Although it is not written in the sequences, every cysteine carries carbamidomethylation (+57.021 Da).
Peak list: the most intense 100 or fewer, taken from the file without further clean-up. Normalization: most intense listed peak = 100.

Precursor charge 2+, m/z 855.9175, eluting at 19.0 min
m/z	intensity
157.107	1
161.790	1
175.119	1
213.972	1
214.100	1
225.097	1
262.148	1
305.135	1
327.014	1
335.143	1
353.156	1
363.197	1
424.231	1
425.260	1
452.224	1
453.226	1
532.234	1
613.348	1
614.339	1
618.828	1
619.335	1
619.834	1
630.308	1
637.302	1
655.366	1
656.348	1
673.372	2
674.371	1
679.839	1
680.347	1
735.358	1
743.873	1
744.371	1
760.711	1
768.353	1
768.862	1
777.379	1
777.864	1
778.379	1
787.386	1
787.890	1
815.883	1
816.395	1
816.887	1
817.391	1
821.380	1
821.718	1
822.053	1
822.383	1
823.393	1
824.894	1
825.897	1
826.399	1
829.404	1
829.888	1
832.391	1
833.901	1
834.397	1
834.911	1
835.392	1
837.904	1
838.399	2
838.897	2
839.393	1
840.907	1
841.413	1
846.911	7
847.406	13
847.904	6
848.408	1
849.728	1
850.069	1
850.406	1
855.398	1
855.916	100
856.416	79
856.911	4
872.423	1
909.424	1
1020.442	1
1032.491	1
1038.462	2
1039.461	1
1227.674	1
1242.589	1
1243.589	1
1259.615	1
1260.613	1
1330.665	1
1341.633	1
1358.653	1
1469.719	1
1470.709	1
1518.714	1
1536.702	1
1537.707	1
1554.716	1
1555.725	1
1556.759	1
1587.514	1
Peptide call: HSQVGQGQSEGPRTSR (prob. 0.99)
Mods: none
Formula: C67H111N27O26
Precursor error: +0.6 ppm
Intensity explained: 90%
Backbone bonds with an ion: 10 of 15
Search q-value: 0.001
Source protein: Filaggrin (FLG, P20930)
Residues: 2546-2561
Peptide ends: one end was not made by the enzyme
Peak identities: [(175.119, "y(1) +R"), (262.148, "y(2) +S"), (363.197, "y(3) +T"), (673.372, "y(6) +GPR"), (1259.615, "y(12)"), (630.308, "y(12) 2+"), (1358.653, "y(13) +V"), (679.839, "y(13) 2+"), (743.873, "y(14) 2+ +Q"), (787.386, "y(15) 2+ +S"), (225.097, "b(2) +HS"), (353.156, "b(3) +Q"), (452.224, "b(4) +V"), (637.302, "b(6) +GQ"), (909.424, "b(9) +GQS"), (1038.462, "b(10) +E"), (1536.702, "b(15)"), (768.862, "b(15) 2+"), (157.107, "y(1)-H2O"), (655.366, "y(6)-H2O"), (656.348, "y(6)-NH3"), (872.423, "y(8)-NH3"), (1242.589, "y(12)-NH3"), (1341.633, "y(13)-NH3"), (1469.719, "y(14)-NH3"), (735.358, "y(14)-NH3 2+"), (1556.759, "y(15)-NH3"), (778.379, "y(15)-H2O 2+"), (335.143, "b(3)-H2O"), (1020.442, "b(10)-H2O"), (1518.714, "b(15)-H2O"), (424.231, "a(4)"), (846.911, "precursor-H2O 2+"), (847.406, "precursor-NH3 2+"), (855.916, "precursor 2+"), (453.226, "b(4) isotope"), (674.371, "y(6) isotope"), (680.347, "y(13) 2+ isotope"), (744.371, "y(14) 2+ isotope"), (787.890, "y(15) 2+ isotope"), (847.904, "precursor-NH3 2+ isotope"), (848.408, "precursor-NH3 2+ 2nd isotope"), (856.416, "precursor 2+ isotope"), (856.911, "precursor 2+ 2nd isotope"), (1039.461, "b(10) isotope"), (1243.589, "y(12)-NH3 isotope"), (1260.613, "y(12) isotope"), (1537.707, "b(15) isotope")]

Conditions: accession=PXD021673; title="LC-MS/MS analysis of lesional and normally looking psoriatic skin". Taxonomy: Homo sapiens. Conditions of this sample: material: healthy skin; clinical group: healthy volunteer. Protease for the digest: trypsin. The measurements used Q Exactive as the mass spectrometer and HCD for fragmentation.